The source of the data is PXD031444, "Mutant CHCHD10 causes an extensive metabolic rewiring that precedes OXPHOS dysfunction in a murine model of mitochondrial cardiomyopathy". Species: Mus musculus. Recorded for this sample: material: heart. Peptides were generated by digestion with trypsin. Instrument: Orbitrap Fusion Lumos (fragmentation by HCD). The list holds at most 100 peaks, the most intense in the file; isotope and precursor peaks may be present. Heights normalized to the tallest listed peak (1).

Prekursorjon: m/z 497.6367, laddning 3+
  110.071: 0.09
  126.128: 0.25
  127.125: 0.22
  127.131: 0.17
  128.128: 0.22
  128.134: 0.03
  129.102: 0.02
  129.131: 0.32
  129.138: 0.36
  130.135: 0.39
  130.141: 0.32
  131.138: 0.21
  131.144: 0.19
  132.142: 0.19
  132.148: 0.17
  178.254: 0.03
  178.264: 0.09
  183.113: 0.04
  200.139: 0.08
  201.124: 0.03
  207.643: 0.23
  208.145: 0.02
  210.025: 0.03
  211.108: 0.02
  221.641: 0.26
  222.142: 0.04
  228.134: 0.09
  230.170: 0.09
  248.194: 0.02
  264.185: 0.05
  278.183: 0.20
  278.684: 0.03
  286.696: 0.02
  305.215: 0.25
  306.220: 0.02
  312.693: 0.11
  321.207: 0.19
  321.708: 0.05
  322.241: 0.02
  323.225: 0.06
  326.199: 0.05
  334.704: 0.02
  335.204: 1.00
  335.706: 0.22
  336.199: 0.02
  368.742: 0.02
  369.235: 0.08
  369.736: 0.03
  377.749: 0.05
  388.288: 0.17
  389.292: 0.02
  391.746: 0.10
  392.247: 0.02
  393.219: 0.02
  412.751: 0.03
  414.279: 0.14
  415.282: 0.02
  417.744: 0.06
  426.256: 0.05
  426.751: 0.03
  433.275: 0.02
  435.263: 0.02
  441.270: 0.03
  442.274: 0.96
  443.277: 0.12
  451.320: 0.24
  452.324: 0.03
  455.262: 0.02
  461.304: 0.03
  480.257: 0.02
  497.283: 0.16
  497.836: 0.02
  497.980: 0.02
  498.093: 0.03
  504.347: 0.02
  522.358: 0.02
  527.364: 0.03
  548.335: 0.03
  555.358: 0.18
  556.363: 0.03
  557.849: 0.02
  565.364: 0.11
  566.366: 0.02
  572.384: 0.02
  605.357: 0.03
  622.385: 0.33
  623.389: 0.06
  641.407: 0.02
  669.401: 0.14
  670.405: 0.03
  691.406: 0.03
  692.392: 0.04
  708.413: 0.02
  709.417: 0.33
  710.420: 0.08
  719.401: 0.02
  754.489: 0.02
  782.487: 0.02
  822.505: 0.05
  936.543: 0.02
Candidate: (tmtpro)-HLNLSGNK(tmtpro) [0.99]
Formula: C53[13C]14H113N15[15N]4O18 | Monoisotopic mass: 1489.8862 Da | Precursor mass error: +1.4 ppm | Cleavages seen: 7 of 7 | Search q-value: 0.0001
Peak identities:
335.20: b3^2
442.27: b1
130.14: tag reporter
129.14: tag reporter
622.39: y3
709.42: y4
130.14: tag reporter
129.13: tag reporter
221.64: b1^2
126.13: tag reporter
305.22: whole tag
451.32: y1
335.71: b3^2+i
128.13: tag reporter
127.13: tag reporter
131.14: tag reporter
278.18: b2^2
132.14: tag reporter
131.14: tag reporter
555.36: b2
132.15: tag reporter
127.13: tag reporter
414.28: a1
669.40: b3
443.28: b1+i
565.36: y2
391.75: b4^2
110.07: Imm-H
228.13: LN internal
710.42: y4+i
200.14: LN-CO internal
623.39: y3+i
326.20: b3-H2O^2
822.51: y5
426.26: b5-H2O^2
183.11: LS-H2O internal
692.39: y4-NH3
222.14: b1^2+i
556.36: b2+i
452.32: y1+i
201.12: LS internal
426.75: b5-NH3^2
670.41: b3+i
527.36: a2
548.34: y2-NH3
605.36: y3-NH3
278.68: b2^2+i
691.41: y4-H2O
128.13: tag reporter
392.25: b4^2+i
435.26: b5^2
415.28: a1+i
936.54: y6
566.37: y2+i
754.49: a4
641.41: a3
782.49: b4
306.22: whole tag+i
455.26: b6-NH3^2